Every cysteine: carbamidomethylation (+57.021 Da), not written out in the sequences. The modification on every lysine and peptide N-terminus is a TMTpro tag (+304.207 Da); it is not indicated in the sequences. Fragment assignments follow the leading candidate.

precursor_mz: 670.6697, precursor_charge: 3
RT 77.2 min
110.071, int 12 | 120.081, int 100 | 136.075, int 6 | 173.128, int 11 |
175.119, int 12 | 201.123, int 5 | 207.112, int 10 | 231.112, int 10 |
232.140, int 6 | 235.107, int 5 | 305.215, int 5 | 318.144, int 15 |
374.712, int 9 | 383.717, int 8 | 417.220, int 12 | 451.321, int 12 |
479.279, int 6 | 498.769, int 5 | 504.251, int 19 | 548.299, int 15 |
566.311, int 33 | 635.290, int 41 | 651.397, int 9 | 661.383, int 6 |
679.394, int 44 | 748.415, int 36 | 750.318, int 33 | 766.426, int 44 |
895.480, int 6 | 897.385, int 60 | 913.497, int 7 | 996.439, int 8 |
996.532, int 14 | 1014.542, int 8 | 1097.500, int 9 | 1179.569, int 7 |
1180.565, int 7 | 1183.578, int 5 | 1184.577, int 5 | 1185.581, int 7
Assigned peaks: [(120.081, "imm. F"), (897.385, "y8+"), (679.394, "b4+"), (766.426, "b5+"), (635.290, "y6+"), (748.415, "b5-H2O+"), (566.311, "b3+"), (750.318, "y7+"), (504.251, "y5+"), (548.299, "b3-H2O+"), (996.532, "b7-H2O+"), (417.220, "y4+"), (175.119, "y1+"), (173.128, "int(SL-CO)"), (207.112, "int(SF-CO)"), (651.397, "a4+"), (1097.500, "y10+"), (1014.542, "b7+"), (913.497, "b6+"), (479.279, "b2+"), (661.383, "b4-H2O+"), (895.480, "b6-H2O+"), (232.140, "y2+"), (201.123, "int(SL)"), (305.215, "tag ion"), (235.107, "int(SF)")]
Proposed sequence: SSSLSFTVFDMSGQGR [very strong, 99%]
Precursor error: +1.2 ppm
Observed mass: 2008.987 Da
Order not fixed by the main ion series: S1-S2, G13-Q14

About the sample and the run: Sample source (organism): Homo sapiens. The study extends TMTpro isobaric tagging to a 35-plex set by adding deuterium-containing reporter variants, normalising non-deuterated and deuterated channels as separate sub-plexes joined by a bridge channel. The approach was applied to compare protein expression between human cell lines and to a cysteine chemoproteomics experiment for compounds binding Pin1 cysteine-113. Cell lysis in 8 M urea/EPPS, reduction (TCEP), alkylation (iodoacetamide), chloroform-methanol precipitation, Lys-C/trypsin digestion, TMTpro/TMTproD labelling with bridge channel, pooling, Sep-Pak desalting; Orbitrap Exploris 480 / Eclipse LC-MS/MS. Experimental condition: material: cells. The proteins had been digested by trypsin. Fragmentation: HCD.